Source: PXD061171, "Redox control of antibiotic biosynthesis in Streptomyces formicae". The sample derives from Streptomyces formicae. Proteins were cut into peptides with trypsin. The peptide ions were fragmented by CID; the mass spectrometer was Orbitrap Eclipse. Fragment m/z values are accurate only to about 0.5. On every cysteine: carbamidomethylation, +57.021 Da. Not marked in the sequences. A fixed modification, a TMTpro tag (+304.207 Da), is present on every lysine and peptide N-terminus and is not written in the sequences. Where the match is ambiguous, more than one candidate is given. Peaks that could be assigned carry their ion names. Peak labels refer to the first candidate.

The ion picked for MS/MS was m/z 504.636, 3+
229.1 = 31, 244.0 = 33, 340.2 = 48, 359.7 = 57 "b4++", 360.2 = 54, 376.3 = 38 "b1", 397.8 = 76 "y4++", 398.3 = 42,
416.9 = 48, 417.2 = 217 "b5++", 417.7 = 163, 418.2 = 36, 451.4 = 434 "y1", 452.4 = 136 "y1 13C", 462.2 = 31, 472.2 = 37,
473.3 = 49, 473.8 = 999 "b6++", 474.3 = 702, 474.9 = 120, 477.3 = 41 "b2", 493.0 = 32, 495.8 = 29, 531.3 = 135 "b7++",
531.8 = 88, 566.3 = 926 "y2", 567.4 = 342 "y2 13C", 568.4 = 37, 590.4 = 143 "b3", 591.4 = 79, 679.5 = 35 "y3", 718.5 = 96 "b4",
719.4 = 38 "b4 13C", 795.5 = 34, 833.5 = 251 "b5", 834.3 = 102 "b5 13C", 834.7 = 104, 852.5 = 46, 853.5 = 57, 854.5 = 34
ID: ATIQDLDK
Certainty: confident, 99%
PTMs: only the fixed ones | Elemental formula: C54[13C]14H116N12[15N]4O21 | Calculated monoisotopic mass: 1510.8852 Da | Intensity explained: 68% | Protein's organism: Streptomyces formicae | Precursor neutral mass: 1510.886 Da | Residues the ladder does not order: none